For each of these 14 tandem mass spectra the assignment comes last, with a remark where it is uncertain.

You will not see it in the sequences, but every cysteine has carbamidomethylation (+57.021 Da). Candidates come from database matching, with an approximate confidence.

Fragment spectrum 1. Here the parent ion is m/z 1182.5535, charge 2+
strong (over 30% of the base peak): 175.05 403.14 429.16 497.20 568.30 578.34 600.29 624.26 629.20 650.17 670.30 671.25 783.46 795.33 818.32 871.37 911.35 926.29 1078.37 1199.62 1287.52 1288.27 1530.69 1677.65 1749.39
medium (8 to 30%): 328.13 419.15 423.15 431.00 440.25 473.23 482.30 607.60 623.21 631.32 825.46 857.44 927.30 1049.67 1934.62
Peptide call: LGFIGEAFGSVSSWMGDFVSDR
Conf.: 90%
Close rivals: none
Peak identities:
mz,ion
795.33,y7
1078.37,b11
670.30,b7-H2O
926.29,y8
175.05,y1
403.14,a4
1199.62,y10
623.21,y5
431.00,b4

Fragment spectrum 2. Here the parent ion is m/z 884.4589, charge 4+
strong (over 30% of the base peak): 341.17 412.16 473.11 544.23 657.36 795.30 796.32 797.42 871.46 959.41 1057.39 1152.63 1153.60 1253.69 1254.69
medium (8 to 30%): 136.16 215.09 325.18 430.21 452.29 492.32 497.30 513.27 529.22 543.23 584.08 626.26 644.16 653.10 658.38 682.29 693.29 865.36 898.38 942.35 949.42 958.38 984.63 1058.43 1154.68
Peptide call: THDVDNLYVVDSSFFPSSSAITPALTIIANALR
Conf.: 90%
Close rivals: none
Peak identities:
mz,ion
657.36,y6
1152.63,y11
795.30,b7
1153.60,y11 13C
1057.39,b9
871.46,y8
1253.69,y12
796.32,b7 13C
341.17,y3-H2O
1254.69,y12 13C
544.23,y5
473.11,y4
682.29,b6
136.16,immonium Y
958.38,b8
1058.43,b9 13C
658.38,y6 13C
898.38,y18++
529.22,b9++
984.63,y9

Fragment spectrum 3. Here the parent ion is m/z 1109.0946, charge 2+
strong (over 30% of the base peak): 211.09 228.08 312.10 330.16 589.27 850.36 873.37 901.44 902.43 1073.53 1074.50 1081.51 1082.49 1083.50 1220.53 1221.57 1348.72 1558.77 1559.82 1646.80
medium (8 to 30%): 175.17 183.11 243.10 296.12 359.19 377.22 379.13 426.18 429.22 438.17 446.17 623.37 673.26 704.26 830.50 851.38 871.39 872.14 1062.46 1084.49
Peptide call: LESIESPIQFGDAALGLVTTR
Conf.: 99%
Close rivals: none
Peak identities:
mz,ion
1558.77,y15
1220.53,y12
901.44,y9
330.16,b3
1073.53,y11
1559.82,y15 13C
1348.72,y13
1221.57,y12 13C
589.27,y5
312.10,b3-H2O
426.18,b4-NH3
359.19,y3-H2O
377.22,y3
243.10,b2
830.50,y8
175.17,y1

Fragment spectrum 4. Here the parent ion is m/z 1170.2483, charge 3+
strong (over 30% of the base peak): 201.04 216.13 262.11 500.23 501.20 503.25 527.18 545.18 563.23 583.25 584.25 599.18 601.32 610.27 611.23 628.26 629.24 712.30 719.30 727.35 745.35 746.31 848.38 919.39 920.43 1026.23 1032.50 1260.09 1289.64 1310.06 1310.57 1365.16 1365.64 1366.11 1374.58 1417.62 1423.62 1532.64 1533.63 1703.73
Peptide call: EAFNTTVQTNSANITTLAVDKEQLAESEEQVK
Conf.: 90%
Close rivals: none
Peak identities:
mz,ion
719.30,y6
545.18,b5-H2O
919.39,y8
1532.64,y13
848.38,y7
1417.62,y12
1310.06,y24++
503.25,y4
1533.63,y13 13C
201.04,b2
563.23,b5
745.35,b7-H2O
1032.50,y9
1423.62,y26++
1289.64,y11

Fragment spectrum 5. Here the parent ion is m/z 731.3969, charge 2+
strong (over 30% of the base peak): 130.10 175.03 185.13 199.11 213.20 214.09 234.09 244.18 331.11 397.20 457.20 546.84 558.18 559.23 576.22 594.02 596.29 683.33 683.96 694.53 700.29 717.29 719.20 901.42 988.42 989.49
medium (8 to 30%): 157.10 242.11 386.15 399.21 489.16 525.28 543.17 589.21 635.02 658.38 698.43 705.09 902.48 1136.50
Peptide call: IVNFSFASAQHLK
Conf.: 99%
Close rivals: none
Peak identities:
mz,ion
185.13,a2
988.42,y9
213.20,b2
457.20,b4-NH3
901.42,y8
596.29,y5
683.33,y6
397.20,y3
525.28,y4
658.38,b12++
242.11,y2-H2O
543.17,b5-H2O

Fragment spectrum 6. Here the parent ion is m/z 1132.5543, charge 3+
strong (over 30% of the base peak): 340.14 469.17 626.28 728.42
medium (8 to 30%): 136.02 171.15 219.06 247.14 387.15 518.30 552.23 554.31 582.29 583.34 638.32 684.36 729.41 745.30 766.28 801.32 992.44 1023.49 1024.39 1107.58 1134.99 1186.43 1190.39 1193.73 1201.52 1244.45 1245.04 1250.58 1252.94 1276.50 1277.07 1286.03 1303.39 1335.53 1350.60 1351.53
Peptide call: FVLSAGHGCM[Oxidation]LQYALMHLTGYDSVPIEEIK
Conf.: 35%
Close rivals: FVLSAGHGCMLQYALM[Oxidation]HLTGYDSVPIEEIK - 25%; something unlisted - 40%
Positional isomers that this scan does not fully resolve.
Peak identities for the leading candidate:
mz,ion
728.42,y6
729.41,y6 13C
1350.60,y12
219.06,a2
684.36,a7
247.14,b2
1351.53,y12 13C
1023.49,b18++
518.30,y4 or b5
136.02,immonium Y

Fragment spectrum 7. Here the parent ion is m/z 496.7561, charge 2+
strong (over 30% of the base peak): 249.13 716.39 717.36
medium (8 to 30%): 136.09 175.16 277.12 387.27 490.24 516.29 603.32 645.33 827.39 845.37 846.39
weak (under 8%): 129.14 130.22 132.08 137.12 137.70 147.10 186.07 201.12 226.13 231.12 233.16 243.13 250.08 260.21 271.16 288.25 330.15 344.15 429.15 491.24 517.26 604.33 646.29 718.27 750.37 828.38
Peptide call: FEAEEVLR
Conf.: 99%
Close rivals: none
Peak identities:
mz,ion
716.39,y6
717.36,y6 13C
249.13,a2
845.37,y7
516.29,y4
277.12,b2
645.33,y5
846.39,y7 13C
175.16,y1
387.27,y3
827.39,y7-H2O
271.16,y2-NH3
330.15,b3-H2O
646.29,y5 13C
517.26,y4 13C
288.25,y2

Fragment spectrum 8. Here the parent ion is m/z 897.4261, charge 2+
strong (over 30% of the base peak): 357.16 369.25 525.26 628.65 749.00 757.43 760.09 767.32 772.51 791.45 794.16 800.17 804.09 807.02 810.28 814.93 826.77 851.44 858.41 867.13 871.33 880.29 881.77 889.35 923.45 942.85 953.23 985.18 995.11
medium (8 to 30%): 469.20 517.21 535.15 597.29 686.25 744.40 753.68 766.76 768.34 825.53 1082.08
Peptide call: NLQNNQEWELSYQK
Conf.: 90%
Close rivals: none
Peak identities:
mz,ion
525.26,y4
767.32,y6
953.23,y7

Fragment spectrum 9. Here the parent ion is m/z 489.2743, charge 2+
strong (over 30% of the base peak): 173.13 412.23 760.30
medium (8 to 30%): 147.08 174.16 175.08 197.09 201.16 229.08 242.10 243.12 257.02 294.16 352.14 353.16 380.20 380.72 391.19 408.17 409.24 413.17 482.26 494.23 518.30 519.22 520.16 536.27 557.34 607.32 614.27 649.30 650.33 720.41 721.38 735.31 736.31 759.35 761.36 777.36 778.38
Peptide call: SLQLQNFK
Conf.: 90%
Close rivals: QAGFNLSIK - 5%
Another sequence also explains some of the peaks.
Peak identities for the leading candidate:
mz,ion
173.13,a2
760.30,y6-NH3
519.22,y4-NH3
649.30,y5
408.17,y3
777.36,y6
761.36,y6-NH3 13C
201.16,b2
294.16,y2
147.08,y1
536.27,y4
650.33,y5 13C
520.16,y4-NH3 13C
391.19,y3-NH3
778.38,y6 13C
409.24,y3 13C

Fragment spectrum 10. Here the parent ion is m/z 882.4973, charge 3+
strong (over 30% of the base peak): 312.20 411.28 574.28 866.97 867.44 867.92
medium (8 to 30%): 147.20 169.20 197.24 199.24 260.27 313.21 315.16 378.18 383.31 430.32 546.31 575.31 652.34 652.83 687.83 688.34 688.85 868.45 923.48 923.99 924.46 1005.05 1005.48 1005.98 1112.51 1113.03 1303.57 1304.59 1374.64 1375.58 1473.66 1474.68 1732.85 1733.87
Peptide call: LIPVDVYIPGCPPRPEAIIDAVIK
Conf.: 90%
Close rivals: none
Peak identities:
mz,ion
867.44,y16++
1005.48,y18++
260.27,y2
546.31,y15+++
923.99,y17++
652.34,y12-H2O++
1112.51,y20++
199.24,a2
430.32,y4
1732.85,y16
147.20,y1

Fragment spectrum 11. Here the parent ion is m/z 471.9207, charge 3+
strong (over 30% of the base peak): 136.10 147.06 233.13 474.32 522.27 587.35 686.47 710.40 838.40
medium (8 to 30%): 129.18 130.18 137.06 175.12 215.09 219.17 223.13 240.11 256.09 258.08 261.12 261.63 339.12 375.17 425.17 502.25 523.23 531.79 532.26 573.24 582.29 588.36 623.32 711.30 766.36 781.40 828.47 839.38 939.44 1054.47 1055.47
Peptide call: LFVDTGASTPHLR
Conf.: 99%
Close rivals: none
Peak identities:
mz,ion
522.27,y4
233.13,a2
838.40,y8
710.40,y6
1054.47,y10
523.23,y4 13C
839.38,y8 13C
261.12,b2
711.30,y6 13C
781.40,y7
939.44,y9
175.12,y1
1055.47,y10 13C
623.32,y5
425.17,y3
261.63,y4++

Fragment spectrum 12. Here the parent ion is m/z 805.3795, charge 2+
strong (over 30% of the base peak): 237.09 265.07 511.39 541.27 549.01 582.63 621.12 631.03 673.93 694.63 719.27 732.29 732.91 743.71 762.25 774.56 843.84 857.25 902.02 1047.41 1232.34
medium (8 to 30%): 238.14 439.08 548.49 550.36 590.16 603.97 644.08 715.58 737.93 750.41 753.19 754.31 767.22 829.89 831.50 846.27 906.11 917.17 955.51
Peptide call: TYLANGASWGEESPK
Conf.: 60%
Close rivals: something unlisted - 40%
Peak identities:
mz,ion
237.09,a2
265.07,b2
1232.34,y12
1047.41,y10
750.41,a8

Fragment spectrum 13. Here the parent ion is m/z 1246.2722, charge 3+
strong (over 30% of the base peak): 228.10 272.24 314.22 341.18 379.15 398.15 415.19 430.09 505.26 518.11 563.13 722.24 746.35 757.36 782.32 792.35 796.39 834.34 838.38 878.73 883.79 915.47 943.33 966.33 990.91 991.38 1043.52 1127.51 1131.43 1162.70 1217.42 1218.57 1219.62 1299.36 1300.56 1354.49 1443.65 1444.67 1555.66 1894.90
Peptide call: INTTGSNYLSSDFELNSPEILSHSSPSLPFTEPR
Conf.: 90%
Close rivals: none
Peak identities:
mz,ion
746.35,y6
1043.52,y9
272.24,y2
834.34,y15++ or b8-NH3
1354.49,y12
1217.42,y11
1300.56,y23++
430.09,b4
990.91,y18++
1218.57,y11 13C
1443.65,y26++
228.10,b2

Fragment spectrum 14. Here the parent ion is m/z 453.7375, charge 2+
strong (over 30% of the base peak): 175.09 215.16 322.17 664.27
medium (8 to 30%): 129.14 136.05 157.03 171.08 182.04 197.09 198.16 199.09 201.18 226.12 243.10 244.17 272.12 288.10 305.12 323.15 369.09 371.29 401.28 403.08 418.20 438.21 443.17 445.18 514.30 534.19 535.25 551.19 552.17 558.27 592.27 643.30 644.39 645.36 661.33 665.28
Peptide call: EILNDFR
Conf.: 98%
Close rivals: none
Peak identities:
mz,ion
322.17,y2
664.27,y5
215.16,a2
175.09,y1
551.19,y4
157.03,y1-H2O
534.19,y4-NH3
665.28,y5 13C
305.12,y2-NH3
552.17,y4 13C
243.10,b2

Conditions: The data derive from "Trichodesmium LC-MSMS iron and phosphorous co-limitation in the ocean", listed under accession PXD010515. This one is from Trichodesmium erythraeum IMS101. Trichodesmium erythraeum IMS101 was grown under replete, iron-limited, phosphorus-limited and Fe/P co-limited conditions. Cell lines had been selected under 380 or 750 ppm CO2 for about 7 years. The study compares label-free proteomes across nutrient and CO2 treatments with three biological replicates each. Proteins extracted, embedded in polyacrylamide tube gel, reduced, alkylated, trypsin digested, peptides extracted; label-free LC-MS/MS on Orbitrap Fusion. Sample conditions: strain: IMS101. Protease: trypsin. Source instrument: Orbitrap Fusion. Expect fragment mass errors of up to 0.5 m/z.